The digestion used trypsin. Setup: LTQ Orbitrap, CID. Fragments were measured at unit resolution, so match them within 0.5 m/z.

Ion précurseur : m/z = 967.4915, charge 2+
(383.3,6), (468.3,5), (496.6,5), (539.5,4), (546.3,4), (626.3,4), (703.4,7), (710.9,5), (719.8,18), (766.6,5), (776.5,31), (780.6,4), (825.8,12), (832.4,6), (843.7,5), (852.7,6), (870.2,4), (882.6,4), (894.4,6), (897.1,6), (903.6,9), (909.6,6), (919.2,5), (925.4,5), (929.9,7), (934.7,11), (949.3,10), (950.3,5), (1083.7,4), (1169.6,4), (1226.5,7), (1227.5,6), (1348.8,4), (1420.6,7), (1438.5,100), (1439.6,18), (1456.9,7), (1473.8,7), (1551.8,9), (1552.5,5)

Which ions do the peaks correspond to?
703.4: y7 | 832.4: y8 | 1169.6: y11 | 1226.5: y12 | 1438.5: y14 | 719.8: y14^2 | 1551.8: y15 | 776.5: y15^2 | 825.8: y16^2 | 882.6: y17^2 | 383.3: b4 | 496.6: b5 | 852.7: b9 | 1420.6: y14-18 | 468.3: a5 | 1227.5: y12 M+1 | 1439.6: y14 M+1

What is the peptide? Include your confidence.
- GLLVLPDGSSYEGSFAHGK (confidence 0.99)

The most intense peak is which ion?
m/z 1438.5: y14, the last 14 residues (PDGSSYEGSFAHGK), charge 1+.

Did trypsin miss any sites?
Missed sites: 0.

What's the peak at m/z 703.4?
What appears at m/z 703.4 is y7, namely the last 7 residues (GSFAHGK), charge 1+.

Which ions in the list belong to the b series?
b4, b5 and b9.